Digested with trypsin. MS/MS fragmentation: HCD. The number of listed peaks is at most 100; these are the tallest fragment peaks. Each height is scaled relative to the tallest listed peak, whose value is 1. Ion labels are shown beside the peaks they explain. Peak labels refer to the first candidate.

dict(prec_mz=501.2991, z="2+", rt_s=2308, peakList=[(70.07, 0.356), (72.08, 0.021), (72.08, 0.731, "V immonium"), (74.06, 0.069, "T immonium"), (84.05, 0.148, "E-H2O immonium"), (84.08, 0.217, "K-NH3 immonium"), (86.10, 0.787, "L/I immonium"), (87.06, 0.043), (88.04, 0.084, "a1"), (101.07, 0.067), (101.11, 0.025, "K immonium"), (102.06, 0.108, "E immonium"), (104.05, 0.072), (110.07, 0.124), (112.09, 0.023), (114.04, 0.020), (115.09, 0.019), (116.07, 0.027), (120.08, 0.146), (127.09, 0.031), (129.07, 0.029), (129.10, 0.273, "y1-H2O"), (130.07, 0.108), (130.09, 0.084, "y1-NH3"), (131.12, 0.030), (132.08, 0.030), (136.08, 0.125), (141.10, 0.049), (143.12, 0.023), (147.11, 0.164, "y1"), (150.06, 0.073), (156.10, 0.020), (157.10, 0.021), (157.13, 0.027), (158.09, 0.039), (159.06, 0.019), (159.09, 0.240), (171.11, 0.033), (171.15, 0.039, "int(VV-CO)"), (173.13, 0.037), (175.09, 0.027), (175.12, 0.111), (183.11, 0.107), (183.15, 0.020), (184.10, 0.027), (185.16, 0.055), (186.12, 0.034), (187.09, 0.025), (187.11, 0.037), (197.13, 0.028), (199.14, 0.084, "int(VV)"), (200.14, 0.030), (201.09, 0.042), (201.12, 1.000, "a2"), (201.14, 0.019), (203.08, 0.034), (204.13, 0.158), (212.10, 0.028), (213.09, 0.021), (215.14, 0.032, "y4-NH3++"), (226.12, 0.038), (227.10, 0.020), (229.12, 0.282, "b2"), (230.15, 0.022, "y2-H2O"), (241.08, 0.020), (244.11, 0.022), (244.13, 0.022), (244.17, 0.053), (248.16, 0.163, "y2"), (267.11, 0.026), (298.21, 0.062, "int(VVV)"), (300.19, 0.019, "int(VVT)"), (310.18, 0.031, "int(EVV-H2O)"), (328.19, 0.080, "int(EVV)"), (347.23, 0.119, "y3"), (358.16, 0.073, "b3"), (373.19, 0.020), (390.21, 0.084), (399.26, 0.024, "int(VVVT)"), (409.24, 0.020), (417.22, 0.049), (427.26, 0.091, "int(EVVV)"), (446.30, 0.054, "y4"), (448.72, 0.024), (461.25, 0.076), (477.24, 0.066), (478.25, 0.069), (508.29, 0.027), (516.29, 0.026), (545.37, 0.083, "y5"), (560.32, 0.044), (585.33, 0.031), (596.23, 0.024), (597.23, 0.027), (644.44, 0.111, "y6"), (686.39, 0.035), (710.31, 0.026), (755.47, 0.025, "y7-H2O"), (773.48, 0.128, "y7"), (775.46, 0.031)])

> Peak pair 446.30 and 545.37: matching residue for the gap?
Delta = 99.07; match: valine (V) (residue mass 99.07).

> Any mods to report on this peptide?
No, none to report.

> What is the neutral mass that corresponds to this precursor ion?
The neutral mass is 1000.584 Da, from (m/z − 1.00728) × 2.

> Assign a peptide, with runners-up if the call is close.
DLEVVVVTK
Estimated confidence: 99%

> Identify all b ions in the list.
b2 and b3.

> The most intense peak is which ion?
The ion a2 gives the peak at m/z 201.12; it corresponds to the first 2 residues (DL), charge 1+, minus CO.

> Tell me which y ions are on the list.
y1, y2, y3, y4, y5, y6 and y7.